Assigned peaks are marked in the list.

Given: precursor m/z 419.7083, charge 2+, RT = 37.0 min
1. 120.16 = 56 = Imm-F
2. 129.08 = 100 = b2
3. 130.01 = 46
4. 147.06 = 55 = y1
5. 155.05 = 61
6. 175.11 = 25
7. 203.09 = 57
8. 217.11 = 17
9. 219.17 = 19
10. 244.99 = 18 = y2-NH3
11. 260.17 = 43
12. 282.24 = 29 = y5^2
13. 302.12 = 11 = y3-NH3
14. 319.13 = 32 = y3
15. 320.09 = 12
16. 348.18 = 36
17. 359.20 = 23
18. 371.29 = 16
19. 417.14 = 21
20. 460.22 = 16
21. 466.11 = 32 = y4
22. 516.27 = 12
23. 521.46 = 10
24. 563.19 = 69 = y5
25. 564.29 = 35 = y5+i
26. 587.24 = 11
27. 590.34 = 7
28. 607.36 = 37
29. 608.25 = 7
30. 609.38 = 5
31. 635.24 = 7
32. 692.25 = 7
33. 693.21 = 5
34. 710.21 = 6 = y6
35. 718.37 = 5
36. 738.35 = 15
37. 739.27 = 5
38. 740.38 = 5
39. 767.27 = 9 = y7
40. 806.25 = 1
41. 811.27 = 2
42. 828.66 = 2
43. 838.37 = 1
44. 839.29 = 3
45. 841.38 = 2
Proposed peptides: {"AGFPFGDK": 0.99}
Elemental formula: C40H55N9O11
Mass error: -0.1 ppm
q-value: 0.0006
Observed mass: 837.402 Da
Order taken from the database: G6-D7

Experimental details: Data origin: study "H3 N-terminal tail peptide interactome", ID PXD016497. Organism: Xenopus laevis. Proteolytic enzyme: trypsin. Instrument: Orbitrap Fusion; fragmentation: HCD. MS2 resolution: low (0.5 m/z tolerance).